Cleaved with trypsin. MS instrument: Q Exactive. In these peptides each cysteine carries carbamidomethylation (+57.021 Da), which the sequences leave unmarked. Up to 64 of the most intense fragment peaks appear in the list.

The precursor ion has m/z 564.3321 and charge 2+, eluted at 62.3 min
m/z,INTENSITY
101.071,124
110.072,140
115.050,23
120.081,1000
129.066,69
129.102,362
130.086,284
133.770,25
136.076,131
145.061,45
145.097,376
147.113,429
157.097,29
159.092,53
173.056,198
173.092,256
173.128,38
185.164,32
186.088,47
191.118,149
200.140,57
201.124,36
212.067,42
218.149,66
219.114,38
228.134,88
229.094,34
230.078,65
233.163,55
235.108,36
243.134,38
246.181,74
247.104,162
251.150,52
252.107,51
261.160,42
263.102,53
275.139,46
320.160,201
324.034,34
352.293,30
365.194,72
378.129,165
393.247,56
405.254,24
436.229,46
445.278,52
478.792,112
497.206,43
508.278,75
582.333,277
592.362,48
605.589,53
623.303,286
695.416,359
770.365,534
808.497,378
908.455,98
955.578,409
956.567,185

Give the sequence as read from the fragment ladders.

The precursor m/z of 564.3321 at charge 2+ translates to a neutral mass of 1126.650 Da.

Reading from the C-terminal end, the y series starts at water plus a proton (19.018):
y1 147.113: +128.095 = K
y2 218.149: +71.036 = A
y4 445.278: +227.129 = a gap that could be A + R, or L/I + N, or Q + V
y5 582.333: +137.055 = H
y6 695.416: +113.083 = L/I
y7 808.497: +113.081 = L/I
y8 955.578: +147.081 = F
Remaining mass between the last y ion and MH+: 172.08 = a gap that could be A + T

Beginning at a proton (1.007), read the b ions from the N-terminus:
b2 173.092: +172.085 = a gap that could be A + T
b3 320.160: +147.068 = F

Putting the steps together: [172.085]FLLH[227.129]AK. This is not a full sequence. Any L could be I.

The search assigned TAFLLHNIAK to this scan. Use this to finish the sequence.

172.085 = TA (calculated 172.085)
227.129 = NI (calculated 227.127)
The whole peptide comes to 1126.650 Da, against 1126.650 measured.

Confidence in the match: 99%
Peak assignments:
110.07: H immonium
120.08: F immonium
129.10: y1-H2O
130.09: y1-NH3
145.10: a2
147.11: y1
173.09: b2
191.12: AF-CO internal
200.14: y2-H2O
201.12: y2-NH3
218.15: y2
219.11: AF internal
228.13: NI internal
233.16: FL-CO internal
251.15: LH internal
252.11: HN internal
261.16: FL internal
320.16: b3
365.19: LHN internal
436.23: HNIA internal
445.28: y4
582.33: y5
695.42: y6
808.50: y7
955.58: y8
Likely co-fragmented peptide: DGGQFDDFVK (2+), giving b2 173.06, b3 230.08, y2 246.18, y3 393.25, y4 508.28, y5 623.30, y6 770.37